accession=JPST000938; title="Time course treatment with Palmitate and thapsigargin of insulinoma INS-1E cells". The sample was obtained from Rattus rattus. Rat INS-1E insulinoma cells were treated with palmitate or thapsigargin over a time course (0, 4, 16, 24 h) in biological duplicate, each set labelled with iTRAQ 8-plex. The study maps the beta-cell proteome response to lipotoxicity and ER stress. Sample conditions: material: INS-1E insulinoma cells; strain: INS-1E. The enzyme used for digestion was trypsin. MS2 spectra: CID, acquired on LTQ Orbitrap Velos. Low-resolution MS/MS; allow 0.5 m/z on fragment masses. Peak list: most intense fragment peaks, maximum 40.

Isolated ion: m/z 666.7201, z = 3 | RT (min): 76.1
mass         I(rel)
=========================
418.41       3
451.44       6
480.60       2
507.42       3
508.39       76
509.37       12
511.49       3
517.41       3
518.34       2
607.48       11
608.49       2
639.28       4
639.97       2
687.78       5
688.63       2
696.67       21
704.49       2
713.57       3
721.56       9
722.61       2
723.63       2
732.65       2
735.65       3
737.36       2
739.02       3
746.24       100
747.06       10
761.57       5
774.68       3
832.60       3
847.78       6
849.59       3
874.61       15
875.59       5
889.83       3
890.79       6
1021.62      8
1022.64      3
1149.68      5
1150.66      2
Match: (itraq8)-LVEDIFQQNVGK(itraq8), 0.99
PTMs: an iTRAQ 8-plex tag on the N-terminus and an iTRAQ 8-plex tag on K12; Formula: C76[13C]14H148N22[15N]2O26; Protein: Histone lysine demethylase PHF8 (Phf8, D4AD31); Precursor neutral mass: 1997.138 Da; Order not shown by the fragments: E3-D4
Marked peaks: b1 = 418.41, y1 = 451.44, y2 = 508.39, y2 13C = 509.37, b6(2+) = 511.49, b2 = 517.41, y3 = 607.48, y3 13C = 608.49, b9(2+) = 696.67, y4-17 = 704.49, y4 = 721.56, y4 13C = 722.61, b10(2+) = 746.24, b4 = 761.57, b11(2+) = 774.68, y5-17 = 832.60, y5 = 849.59, b5 = 874.61, b5 13C = 875.59, b6 = 1021.62, b6 13C = 1022.64, b7 = 1149.68, b7 13C = 1150.66